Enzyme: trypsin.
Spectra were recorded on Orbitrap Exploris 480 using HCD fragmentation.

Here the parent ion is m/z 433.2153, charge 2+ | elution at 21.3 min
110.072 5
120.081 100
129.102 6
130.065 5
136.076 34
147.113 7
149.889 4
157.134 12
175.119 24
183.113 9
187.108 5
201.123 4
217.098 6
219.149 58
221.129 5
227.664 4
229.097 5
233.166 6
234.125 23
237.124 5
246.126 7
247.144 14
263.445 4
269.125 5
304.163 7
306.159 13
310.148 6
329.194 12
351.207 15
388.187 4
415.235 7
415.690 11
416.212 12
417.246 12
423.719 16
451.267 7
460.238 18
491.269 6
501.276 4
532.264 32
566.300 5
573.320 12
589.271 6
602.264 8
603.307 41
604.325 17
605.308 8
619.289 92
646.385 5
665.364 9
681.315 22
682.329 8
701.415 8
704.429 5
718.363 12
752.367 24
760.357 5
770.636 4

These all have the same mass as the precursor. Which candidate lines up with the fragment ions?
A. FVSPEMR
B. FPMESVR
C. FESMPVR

Option A.

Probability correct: 95%
Assignments: y1 175.12; y2 306.16; y5 619.29; y5(2+) 310.15; y6 718.36; b2 247.14; y5-NH3 602.26; a2 219.15; internal-VS 187.11; immonium F 120.08